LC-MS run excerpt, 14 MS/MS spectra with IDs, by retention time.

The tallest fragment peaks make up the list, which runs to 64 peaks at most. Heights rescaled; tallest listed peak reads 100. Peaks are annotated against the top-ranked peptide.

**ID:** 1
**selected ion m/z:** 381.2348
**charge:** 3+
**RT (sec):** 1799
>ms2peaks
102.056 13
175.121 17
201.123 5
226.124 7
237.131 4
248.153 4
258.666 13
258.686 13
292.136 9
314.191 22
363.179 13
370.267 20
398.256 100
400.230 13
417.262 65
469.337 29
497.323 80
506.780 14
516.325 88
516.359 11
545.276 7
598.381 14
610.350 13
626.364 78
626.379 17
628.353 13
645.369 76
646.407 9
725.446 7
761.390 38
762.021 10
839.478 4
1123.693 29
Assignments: y1 +R at 175.12, y3 +NK at 417.26, y4 +V at 516.33, y4^2 at 258.67, y5 +E at 645.37, b4 at 398.26, b5 +V at 497.32, b6 +E at 626.36, b7 +V at 725.45, b8 +N at 839.48, y3-NH3 at 400.23, y5-NH3 at 628.35, E immonium at 102.06
Peptide matches: {"RAIGVEVNKR": 0.99}
Precursor error: +8.6 ppm
Precursor neutral mass: 1140.683 Da

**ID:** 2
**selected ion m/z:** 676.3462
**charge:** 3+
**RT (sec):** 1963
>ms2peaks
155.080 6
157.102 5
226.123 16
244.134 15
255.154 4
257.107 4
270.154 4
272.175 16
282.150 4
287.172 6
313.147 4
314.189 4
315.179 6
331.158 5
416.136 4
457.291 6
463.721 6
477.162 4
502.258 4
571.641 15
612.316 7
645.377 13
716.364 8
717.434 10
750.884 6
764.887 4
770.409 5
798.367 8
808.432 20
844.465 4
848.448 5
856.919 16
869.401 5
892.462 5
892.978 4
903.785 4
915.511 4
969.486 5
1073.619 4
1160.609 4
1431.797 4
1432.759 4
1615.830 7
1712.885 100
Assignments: y2 +PR at 272.18, y4 +GK at 457.29, y6 +ST at 645.38, y9 +GAA at 844.47, y10 +A at 915.51, y13 +SSA at 1160.61, y16^2 +PSS at 716.36, y18 +PS at 1615.83, y19 +P at 1712.89, y19^2 at 856.92, y20^2 +A at 892.46, b3 +ATA at 244.13, y6-H2O^2 at 314.19, y8-NH3 at 770.41, y17-H2O^2 at 750.88, y22-H2O^2 at 969.49, b2-H2O at 155.08, b3-H2O at 226.12, internal PPS at 282.15
Peptide matches: {"ATAAPPSPSSSSAAGAASTGKPR": 0.90}
Precursor error: +4.3 ppm
Precursor neutral mass: 2026.017 Da

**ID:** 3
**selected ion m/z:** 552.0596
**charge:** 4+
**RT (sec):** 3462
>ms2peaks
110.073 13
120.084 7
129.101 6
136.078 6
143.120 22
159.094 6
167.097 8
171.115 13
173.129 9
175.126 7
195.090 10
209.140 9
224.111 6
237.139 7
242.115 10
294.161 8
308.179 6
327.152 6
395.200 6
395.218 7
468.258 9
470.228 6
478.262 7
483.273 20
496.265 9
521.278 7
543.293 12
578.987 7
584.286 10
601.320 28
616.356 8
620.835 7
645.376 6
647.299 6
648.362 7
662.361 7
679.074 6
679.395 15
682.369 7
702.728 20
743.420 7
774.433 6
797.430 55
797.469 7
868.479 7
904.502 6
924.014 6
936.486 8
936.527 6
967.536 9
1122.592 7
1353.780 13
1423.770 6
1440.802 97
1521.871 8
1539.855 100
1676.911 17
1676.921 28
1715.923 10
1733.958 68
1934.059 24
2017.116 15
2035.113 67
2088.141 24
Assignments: y5 at 601.32, y7 +PV at 797.43, y10^2 +TWR at 620.84, y12 +SL at 1440.80, y13 +V at 1539.86, y14 +H at 1676.91, y15 +G at 1733.96, y16^2 +L at 924.01, y16^3 at 616.36, y17 +S at 1934.06, y17^2 at 967.54, y18 +T at 2035.11, y19^3 +A at 702.73, b2 +VA at 171.12, b10^2 at 483.27, y5-NH3 at 584.29, y6-H2O at 682.37, y8-NH3 at 936.53, y8-H2O^2 at 468.26, y9-NH3 at 1122.59, y12-NH3 at 1423.77, y13-H2O at 1521.87, y15-H2O at 1715.92, y18-H2O at 2017.12, y19-H2O at 2088.14, b7-H2O at 648.36, a2 at 143.12, internal GH at 195.09, internal HV-CO at 209.14, internal HV at 237.14, internal GHV at 294.16, H immonium at 110.07, W immonium at 159.09
Peptide matches: {"VATSLGHVSLTWRPVPTNNR": 0.90}
Precursor error: +12.6 ppm
Precursor neutral mass: 2204.209 Da

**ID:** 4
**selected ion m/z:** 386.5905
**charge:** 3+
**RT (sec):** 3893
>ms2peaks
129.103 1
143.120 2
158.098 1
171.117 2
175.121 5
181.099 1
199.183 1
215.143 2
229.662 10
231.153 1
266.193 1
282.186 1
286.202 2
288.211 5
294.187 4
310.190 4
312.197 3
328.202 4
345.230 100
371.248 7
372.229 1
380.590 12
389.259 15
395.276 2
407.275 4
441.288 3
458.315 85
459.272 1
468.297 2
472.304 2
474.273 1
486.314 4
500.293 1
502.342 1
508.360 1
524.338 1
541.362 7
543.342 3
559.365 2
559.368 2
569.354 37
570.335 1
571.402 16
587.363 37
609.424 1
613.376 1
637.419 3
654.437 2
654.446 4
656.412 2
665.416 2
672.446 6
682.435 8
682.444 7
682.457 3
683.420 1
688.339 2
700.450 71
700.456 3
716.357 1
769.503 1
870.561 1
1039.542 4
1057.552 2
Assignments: y1 +R at 175.12, y2 +I at 288.21, y3 +G at 345.23, y4 +I at 458.32, y4^2 at 229.66, y5 +L at 571.40, y5^2 at 286.20, y6 +T at 672.45, y7 +P at 769.50, b3 +KFL at 389.26, b4 +P at 486.31, b5 +T at 587.36, b5^2 at 294.19, b6 +L at 700.45, b7^2 +I at 407.28, b8 +G at 870.56, y1-NH3 at 158.10, y3-NH3 at 328.20, y4-NH3 at 441.29, y6-H2O at 654.44, b3-H2O at 371.25, b3-NH3 at 372.23, b4-H2O at 468.30, b5-H2O at 569.35, b5-NH3 at 570.34, b6-H2O at 682.44, b6-NH3 at 683.42, a5 at 559.37, p-H2O^3 at 380.59, internal TL at 215.14, internal LPT at 312.20
Peptide matches: {"KFLPTLIGIR": 0.99}
Precursor error: +14.2 ppm
Precursor neutral mass: 1156.750 Da

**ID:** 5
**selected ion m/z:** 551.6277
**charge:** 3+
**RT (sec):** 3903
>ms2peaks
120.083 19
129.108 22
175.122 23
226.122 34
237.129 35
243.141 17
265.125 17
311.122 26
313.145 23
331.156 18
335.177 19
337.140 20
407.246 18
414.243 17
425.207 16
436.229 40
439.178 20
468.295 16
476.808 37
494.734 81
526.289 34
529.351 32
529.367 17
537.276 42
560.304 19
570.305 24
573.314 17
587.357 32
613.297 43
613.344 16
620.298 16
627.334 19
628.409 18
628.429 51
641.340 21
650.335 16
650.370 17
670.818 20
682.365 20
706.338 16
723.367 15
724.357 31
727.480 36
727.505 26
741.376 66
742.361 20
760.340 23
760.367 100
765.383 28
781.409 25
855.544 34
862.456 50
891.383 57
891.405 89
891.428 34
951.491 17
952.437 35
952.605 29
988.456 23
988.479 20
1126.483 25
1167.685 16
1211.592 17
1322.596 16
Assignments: y1 +R at 175.12, y4 +FFG at 526.29, y5 +T at 627.33, y6 +N at 741.38, b4 at 407.25, b5 +Y at 570.31, b6 +A at 641.34, y6-H2O at 723.37, y6-NH3 at 724.36, b8-H2O at 781.41, F immonium at 120.08
Peptide matches: {"HAVVYATGINTFFGR": 0.90}
Precursor error: +8.6 ppm
Precursor neutral mass: 1651.861 Da

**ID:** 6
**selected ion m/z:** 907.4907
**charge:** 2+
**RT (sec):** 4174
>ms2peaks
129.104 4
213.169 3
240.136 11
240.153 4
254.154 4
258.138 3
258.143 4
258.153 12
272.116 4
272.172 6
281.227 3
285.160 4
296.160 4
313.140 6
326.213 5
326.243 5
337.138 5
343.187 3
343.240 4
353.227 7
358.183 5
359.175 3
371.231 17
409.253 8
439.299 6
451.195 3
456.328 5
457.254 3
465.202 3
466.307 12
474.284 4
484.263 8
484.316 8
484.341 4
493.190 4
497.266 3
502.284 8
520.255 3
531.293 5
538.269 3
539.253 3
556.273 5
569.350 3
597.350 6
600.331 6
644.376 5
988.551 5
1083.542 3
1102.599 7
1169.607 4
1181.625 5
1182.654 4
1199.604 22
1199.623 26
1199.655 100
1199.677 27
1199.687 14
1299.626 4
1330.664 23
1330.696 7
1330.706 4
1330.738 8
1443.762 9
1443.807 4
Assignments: y2 +PR at 272.17, y5 +TSA at 531.29, y6 +I at 644.38, y10 at 988.55, y11 +N at 1102.60, y12 +P at 1199.62, y12^2 at 600.33, y13 +M at 1330.66, y14 +L at 1443.76, b3 +GTV at 258.14, b4 +L at 371.23, b5 +L at 484.32, y9-H2O^2 at 457.25, y12-H2O at 1181.63, b3-H2O at 240.14, b4-H2O at 353.23, b5-H2O at 466.31, b6-H2O at 597.35, internal PNGSSI at 556.27
Peptide matches: {"GTVLLMPNGSSIITSAPR": 0.90}
Precursor error: -5.5 ppm
Precursor neutral mass: 1812.967 Da

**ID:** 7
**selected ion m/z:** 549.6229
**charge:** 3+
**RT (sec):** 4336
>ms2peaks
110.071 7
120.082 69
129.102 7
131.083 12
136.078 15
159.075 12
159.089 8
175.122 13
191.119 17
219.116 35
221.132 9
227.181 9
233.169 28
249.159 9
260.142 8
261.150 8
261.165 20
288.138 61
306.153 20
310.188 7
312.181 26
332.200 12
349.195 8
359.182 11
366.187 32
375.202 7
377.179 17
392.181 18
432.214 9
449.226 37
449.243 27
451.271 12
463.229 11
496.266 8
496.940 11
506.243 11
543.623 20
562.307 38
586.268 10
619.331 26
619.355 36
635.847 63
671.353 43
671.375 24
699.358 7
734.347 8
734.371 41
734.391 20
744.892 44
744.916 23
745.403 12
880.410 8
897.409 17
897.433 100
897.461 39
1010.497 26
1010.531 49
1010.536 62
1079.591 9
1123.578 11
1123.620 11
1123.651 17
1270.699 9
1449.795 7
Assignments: y1 +R at 175.12, y2 +H at 312.18, y3 +H at 449.24, y5 +AV at 619.33, y6 +D at 734.37, y7 +Y at 897.43, y7^2 at 449.23, y8 +I at 1010.53, y9 +I at 1123.62, y9^2 at 562.31, y10^2 +F at 635.85, y11^2 +A at 671.35, y12^2 +F at 744.89, b2 +GT at 159.08, b4 +FA at 377.18, y3-NH3 at 432.21, y7-NH3 at 880.41, b3-H2O at 288.14, b5-H2O at 506.24, b9-H2O at 1010.50, a2 at 131.08, p-H2O^3 at 543.62, internal FA-CO at 191.12, internal FA at 219.12, internal AFI at 332.20, internal IYD at 392.18, H immonium at 110.07, F immonium at 120.08, Y immonium at 136.08
Peptide matches: {"GTFAFIIYDAVHHR": 0.99}
Precursor error: +6.3 ppm
Precursor neutral mass: 1645.847 Da

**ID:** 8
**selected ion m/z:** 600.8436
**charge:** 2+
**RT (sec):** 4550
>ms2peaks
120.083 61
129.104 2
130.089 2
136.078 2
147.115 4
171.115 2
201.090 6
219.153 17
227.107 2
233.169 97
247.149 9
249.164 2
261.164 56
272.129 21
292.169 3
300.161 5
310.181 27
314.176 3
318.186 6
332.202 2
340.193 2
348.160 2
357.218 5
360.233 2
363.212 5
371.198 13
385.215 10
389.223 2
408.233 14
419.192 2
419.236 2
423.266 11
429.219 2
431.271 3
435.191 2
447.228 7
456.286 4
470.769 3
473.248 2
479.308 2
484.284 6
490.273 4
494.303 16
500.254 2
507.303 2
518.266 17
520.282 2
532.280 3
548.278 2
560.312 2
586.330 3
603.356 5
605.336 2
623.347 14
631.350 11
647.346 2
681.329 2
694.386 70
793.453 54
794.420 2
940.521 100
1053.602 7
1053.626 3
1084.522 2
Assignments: y1 +K at 147.12, y2 +Y at 310.18, y3 +I at 423.27, y4 +A at 494.30, y5 +E at 623.35, y6 +A at 694.39, y7 +V at 793.45, y8 +F at 940.52, y8^2 at 470.77, y9 +L at 1053.60, b2 +FL at 261.16, b3 +F at 408.23, b4 +V at 507.30, y1-H2O at 129.10, y1-NH3 at 130.09, y2-H2O at 292.17, y5-H2O at 605.34, a2 at 233.17, a4 at 479.31, internal VA at 171.12, internal AE at 201.09, internal FV-CO at 219.15, internal FV at 247.15, internal AEA at 272.13, internal VAE at 300.16, internal EAI at 314.18, internal FVA at 318.19, internal LFV at 360.23, internal VAEA at 371.20, internal AEAI at 385.22, internal LFVA at 431.27, internal FVAE at 447.23, F immonium at 120.08, Y immonium at 136.08
Peptide matches: {"FLFVAEAIYK": 0.99}
Precursor error: +11.3 ppm
Precursor neutral mass: 1199.673 Da

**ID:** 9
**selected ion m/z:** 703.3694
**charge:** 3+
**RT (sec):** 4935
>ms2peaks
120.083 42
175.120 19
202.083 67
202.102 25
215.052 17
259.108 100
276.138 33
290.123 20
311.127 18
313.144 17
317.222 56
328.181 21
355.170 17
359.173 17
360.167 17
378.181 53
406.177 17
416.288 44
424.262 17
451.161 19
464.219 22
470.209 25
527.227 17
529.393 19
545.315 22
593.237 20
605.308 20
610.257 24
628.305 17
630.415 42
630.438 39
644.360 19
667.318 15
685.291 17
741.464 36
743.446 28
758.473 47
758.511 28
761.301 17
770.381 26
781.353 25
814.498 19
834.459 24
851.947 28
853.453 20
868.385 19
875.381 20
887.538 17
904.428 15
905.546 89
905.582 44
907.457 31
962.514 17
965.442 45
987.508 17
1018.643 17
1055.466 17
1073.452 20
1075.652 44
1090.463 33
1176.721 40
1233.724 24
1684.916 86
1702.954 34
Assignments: y3 +GLK at 317.22, y4 +V at 416.29, y6 +TI at 630.42, y7 +Q at 758.47, y8 +F at 905.55, y9 +L at 1018.64, y10 +G at 1075.65, y11 +T at 1176.72, y12 +G at 1233.72, y17^2 at 851.95, b2 +NS at 202.08, b3 +G at 259.11, b4 +F at 406.18, b9 at 875.38, b12 +GTG at 1090.46, y7-NH3 at 741.46, y8-H2O at 887.54, y17-H2O at 1684.92, a4 at 378.18, internal FQ at 276.14, internal GFPG at 359.17, F immonium at 120.08
Peptide matches: {"NSGFPGSNNGTGLFQTIVGLK": 0.99}
Precursor error: +7.8 ppm
Precursor neutral mass: 2107.086 Da

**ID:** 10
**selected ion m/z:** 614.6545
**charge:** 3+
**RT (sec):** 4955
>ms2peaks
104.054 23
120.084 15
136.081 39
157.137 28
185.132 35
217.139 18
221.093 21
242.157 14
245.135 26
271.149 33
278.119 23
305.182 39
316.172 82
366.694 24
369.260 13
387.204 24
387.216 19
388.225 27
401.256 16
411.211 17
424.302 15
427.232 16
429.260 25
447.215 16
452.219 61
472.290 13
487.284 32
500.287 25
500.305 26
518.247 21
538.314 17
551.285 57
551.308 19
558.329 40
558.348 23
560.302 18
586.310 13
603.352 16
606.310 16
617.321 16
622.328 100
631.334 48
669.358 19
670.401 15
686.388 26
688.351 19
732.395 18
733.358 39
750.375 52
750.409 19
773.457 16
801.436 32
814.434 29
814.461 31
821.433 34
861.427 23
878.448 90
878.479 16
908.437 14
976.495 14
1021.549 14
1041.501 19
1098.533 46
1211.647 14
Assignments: y3 +TGK at 305.18, y4 +M[+15.9949] at 452.22, y5 +V at 551.29, y6 +A at 622.33, y7 +Q at 750.38, y8 +A at 821.43, y8^2 at 411.21, y9 +G at 878.45, y10 +Y at 1041.50, y11 +G at 1098.53, y12^2 +L at 606.31, b2 +LA at 185.13, b3 +M at 316.17, b4 +L at 429.26, b5 +A at 500.29, b6 +M at 631.33, b8 +LG at 801.44, y6-CH4SO at 558.33, y7-CH4SO at 686.39, y7-NH3 at 733.36, y7-H2O^2 at 366.69, y9-NH3 at 861.43, internal ML-CO at 217.14, internal GY at 221.09, internal ML at 245.14, internal AMLA at 387.20, M immonium at 104.05
Peptide matches: {"LAMLAMLGYGAQAVM[+15.9949]TGK": 0.99}
Precursor error: +9.1 ppm
Precursor neutral mass: 1840.942 Da

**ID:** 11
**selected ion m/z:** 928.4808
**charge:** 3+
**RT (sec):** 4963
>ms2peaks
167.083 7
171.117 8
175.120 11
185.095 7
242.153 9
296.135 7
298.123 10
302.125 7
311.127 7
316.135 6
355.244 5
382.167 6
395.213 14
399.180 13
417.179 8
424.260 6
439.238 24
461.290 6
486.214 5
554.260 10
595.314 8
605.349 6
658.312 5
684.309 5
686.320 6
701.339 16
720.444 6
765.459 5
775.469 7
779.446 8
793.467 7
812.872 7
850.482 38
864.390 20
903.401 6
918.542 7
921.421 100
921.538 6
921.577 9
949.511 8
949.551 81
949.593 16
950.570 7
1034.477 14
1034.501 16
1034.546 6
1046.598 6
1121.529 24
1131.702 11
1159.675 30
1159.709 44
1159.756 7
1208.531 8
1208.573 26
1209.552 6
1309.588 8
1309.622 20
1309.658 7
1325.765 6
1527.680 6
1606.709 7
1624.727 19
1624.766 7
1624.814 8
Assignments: y1 +R at 175.12, y3 +TY at 439.24, y4 +D at 554.26, y5 +F at 701.34, y6 +Y at 864.39, y7 +G at 921.42, y8 +L at 1034.50, y9 +S at 1121.53, y10 +S at 1208.57, y11 +T at 1309.62, y13 +SM at 1527.68, y14 +P at 1624.73, y14^2 at 812.87, b3 +VAA at 242.15, b8 at 793.47, b9 +G at 850.48, b10 +V at 949.55, b11 +P at 1046.60, b12 +I at 1159.68, y5-NH3 at 684.31, y7-H2O at 903.40, y14-H2O at 1606.71, b5-H2O at 424.26, b14-H2O at 1325.77, a12 at 1131.70, internal PS-H2O at 167.08, internal PS at 185.10, internal THG at 296.14, internal PSM-H2O at 298.12, internal PSM at 316.14, internal PSMT at 417.18
Peptide matches: {"VAALSITHGVPIPSMTSSLGYFDTYR": 0.99}
Precursor error: +7.4 ppm
Precursor neutral mass: 2782.421 Da

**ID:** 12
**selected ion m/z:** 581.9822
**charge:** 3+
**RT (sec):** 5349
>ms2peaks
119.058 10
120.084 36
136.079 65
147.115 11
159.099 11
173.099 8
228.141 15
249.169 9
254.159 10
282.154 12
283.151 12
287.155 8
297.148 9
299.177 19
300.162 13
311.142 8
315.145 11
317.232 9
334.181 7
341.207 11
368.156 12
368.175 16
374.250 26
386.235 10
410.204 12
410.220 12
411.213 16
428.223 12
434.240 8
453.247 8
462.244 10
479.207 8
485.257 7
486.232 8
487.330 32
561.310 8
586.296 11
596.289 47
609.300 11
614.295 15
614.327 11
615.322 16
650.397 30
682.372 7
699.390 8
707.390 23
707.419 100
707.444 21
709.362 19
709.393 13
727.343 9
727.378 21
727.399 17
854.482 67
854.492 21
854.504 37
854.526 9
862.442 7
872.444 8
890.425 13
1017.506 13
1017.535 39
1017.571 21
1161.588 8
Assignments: y1 +K at 147.12, y5 at 487.33, y6 +Y at 650.40, y7 +G at 707.42, y8 +F at 854.48, y9 +Y at 1017.54, b3 +EAV at 300.16, b4 +Q at 428.22, b5 +W at 614.30, b6 +L at 727.38, b7 +Y at 890.43, b4-H2O at 410.20, b5-H2O at 596.29, b6-H2O at 709.36, b7-H2O at 872.44, a6 at 699.39, F immonium at 120.08, Y immonium at 136.08
Peptide matches: {"EAVQWLYFGYLGAVK": 0.99}
Precursor error: +12.4 ppm
Precursor neutral mass: 1742.925 Da

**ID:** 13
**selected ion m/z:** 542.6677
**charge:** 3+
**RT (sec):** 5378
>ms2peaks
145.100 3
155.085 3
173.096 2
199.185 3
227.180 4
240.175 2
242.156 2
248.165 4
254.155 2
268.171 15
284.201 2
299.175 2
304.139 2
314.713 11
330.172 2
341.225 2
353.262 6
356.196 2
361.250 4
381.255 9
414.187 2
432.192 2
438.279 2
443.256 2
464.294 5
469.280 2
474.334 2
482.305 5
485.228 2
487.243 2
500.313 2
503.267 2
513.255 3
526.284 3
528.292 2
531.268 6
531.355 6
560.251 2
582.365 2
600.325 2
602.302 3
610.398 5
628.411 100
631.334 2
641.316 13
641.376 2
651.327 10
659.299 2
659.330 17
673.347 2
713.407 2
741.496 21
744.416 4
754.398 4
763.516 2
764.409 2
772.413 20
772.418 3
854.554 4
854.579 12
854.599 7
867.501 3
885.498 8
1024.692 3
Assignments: y2 +TK at 248.17, y3 +L at 361.25, y4 +L at 474.33, y5 +G at 531.36, y6 +P at 628.41, y6^2 at 314.71, y7 +I at 741.50, y8 +L at 854.58, y10 +GI at 1024.69, b2 +TA at 173.10, b3 +M at 304.14, b5 +AG at 432.19, b6 +V at 531.27, b7 +A at 602.30, b8 +G at 659.33, b9 +I at 772.41, b10 +L at 885.50, y6-H2O at 610.40, b2-H2O at 155.09, b5-H2O at 414.19, b6-H2O at 513.26, b8-H2O at 641.32, b9-H2O at 754.40, a2 at 145.10, a8 at 631.33, a9 at 744.42, internal IL-CO at 199.19, internal IL at 227.18, internal IPG at 268.17, internal GIL at 284.20, internal AGVA at 299.18, internal VAGI at 341.23, internal LIPG at 381.26, internal PGLLT at 482.31
Peptide matches: {"TAMAGVAGILIPGLLTK": 0.99}
Precursor error: +13.9 ppm
Precursor neutral mass: 1624.981 Da

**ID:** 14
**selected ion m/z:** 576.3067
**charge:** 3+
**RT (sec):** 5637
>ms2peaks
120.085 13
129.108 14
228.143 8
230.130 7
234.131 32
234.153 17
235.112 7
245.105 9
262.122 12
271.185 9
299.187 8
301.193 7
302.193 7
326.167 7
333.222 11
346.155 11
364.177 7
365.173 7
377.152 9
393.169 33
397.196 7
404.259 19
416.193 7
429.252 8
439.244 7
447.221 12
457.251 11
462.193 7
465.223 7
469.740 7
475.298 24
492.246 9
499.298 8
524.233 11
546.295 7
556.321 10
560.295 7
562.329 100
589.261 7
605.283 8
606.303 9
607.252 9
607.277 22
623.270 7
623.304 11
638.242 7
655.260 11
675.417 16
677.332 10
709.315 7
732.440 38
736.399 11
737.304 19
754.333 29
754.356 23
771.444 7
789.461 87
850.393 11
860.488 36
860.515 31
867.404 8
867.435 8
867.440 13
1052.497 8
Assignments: y3 +VSK at 333.22, y4 +A at 404.26, y5 +A at 475.30, y6 +S at 562.33, y7 +L at 675.42, y8 +G at 732.44, y9 +G at 789.46, y10 +A at 860.49, b2 +NF at 262.12, b3 +M at 393.17, b5 +VD at 607.25, b6 +F at 754.33, b7 +L at 867.40, b10 +AGG at 1052.50, y9-H2O at 771.44, b5-H2O at 589.26, b6-NH3 at 737.30, b7-NH3 at 850.39, a2 at 234.13, a3 at 365.17, F immonium at 120.09
Peptide matches: {"NFMVDFLAGGLSAAVSK": 0.90}
Precursor error: +12.9 ppm
Precursor neutral mass: 1725.898 Da

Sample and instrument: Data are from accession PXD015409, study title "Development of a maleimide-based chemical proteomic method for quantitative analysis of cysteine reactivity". Species: Chlamydomonas reinhardtii. Cells lysed and labelled with N-propargylmaleimide, click-conjugated to DADPS biotin-azide, streptavidin enriched, on-resin trypsin digestion, acid-cleaved elution, SPE desalted; nanoACQUITY UPLC with TripleTOF 5600 analysis. Sample conditions: strain: CC-2895 6145c mt-; genotype: wild type; material: cells; medium: Tris-acetate-phosphate (TAP); time: mid-log phase; treatment: N-propargylmaleimide labelling. The proteins were cleaved with trypsin. Instrument = TripleTOF 5600.